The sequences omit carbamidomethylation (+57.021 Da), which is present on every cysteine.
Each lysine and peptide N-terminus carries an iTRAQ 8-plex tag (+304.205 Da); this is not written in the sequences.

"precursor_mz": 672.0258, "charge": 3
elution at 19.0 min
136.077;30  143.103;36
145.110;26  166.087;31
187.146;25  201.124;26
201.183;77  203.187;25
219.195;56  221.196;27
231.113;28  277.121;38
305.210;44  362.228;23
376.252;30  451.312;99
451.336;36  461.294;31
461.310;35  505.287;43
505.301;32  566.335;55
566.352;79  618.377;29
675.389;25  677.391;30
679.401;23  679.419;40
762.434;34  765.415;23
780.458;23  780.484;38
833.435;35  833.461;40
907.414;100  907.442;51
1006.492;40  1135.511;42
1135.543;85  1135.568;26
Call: GVSEDDVEVTLDK
Confidence: almost certain
Elemental formula: C72[13C]14H144N20[15N]2O32; Precursor mass error: -8.5 ppm; Explained intensity: 30%; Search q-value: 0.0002; From protein: Cullin family profile domain-containing protein (Ahy_A03g010909, A0A445DNZ0); Location: 223-235; Protein's organism: Arachis hypogaea; Measured neutral mass: 2013.056 Da; Residues whose order the peaks leave open: S3-D6
Labelled peaks: 451.312 -> y(1) | 1135.543 -> b(8) | 566.352 -> y(2) | 907.442 -> b(6) | 679.419 -> y(3) | 1006.492 -> b(7) | 780.484 -> y(4) | 461.310 -> b(2) | 362.228 -> b(1)

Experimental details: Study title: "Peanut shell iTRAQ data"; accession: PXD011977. The specimen is from Arachis hypogaea. The sample: run type: fraction series; material: shell; extract: high-pH reversed-phase peptide fraction; itraq channels: mixed treatment conditions. Enzyme: trypsin. Measured on TripleTOF 5600.